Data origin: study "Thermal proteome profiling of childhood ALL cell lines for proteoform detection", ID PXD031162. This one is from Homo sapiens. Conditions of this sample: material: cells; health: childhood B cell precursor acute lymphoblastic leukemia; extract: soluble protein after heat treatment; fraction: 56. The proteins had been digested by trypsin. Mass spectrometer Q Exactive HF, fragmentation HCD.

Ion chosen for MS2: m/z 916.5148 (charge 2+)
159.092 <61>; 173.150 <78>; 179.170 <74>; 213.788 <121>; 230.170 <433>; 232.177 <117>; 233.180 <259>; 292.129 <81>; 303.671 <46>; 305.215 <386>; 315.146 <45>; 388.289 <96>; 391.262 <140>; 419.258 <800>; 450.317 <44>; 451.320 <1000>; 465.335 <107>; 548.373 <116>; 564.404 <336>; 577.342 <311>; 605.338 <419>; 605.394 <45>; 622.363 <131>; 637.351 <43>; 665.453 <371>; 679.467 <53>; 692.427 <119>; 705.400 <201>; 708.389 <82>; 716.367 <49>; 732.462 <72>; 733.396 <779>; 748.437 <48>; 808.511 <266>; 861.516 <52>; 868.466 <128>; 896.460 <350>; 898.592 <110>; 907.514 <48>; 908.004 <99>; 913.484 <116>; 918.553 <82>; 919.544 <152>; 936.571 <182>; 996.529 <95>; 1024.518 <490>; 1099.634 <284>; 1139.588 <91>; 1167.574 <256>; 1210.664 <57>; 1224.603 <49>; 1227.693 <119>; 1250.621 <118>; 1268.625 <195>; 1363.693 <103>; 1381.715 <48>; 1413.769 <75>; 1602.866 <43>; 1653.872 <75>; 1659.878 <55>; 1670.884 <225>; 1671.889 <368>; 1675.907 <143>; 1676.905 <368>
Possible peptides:
1) [TMTpro]-NWQYQE[Methyl]TIK[TMTpro] (0.90)
Modifications: a TMTpro tag on the N-terminus, methylation on E6 and a TMTpro tag on K9; Elemental formula: C72[13C]14H132N16[15N]4O23; Theoretical neutral mass: 1831.0125 Da; Mass error: +1.4 ppm; Cleavages seen: 8 of 8; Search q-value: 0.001; Protein: 26S proteasome non-ATPase regulatory subunit 6 (PSMD6, Q15008); Taxon: Homo sapiens; Precursor neutral mass: 1831.015 Da
Marked peaks: 159.092 (imm(W)); 292.129 (int(QY)); 305.215 (cleaved tag); 315.146 (int(WQ)); 391.262 (a1); 419.258 (b1); 451.320 (y1); 564.404 (y2); 577.342 (a2); 605.338 (b2); 665.453 (y3); 705.400 (a3); 716.367 (b3-NH3); 733.396 (b3); 808.511 (y4); 868.466 (a4); 896.460 (b4); 907.514 (p-H2O²⁺); 908.004 (p-NH3²⁺); 918.553 (y5-H2O); 919.544 (y5-NH3); 936.571 (y5); 996.529 (a5); 1024.518 (b5); 1099.634 (y6); 1139.588 (a6); 1167.574 (b6); 1210.664 (y7-NH3); 1227.693 (y7); 1250.621 (b7-H2O); 1268.625 (b7); 1363.693 (b8-H2O); 1381.715 (b8); 1413.769 (y8)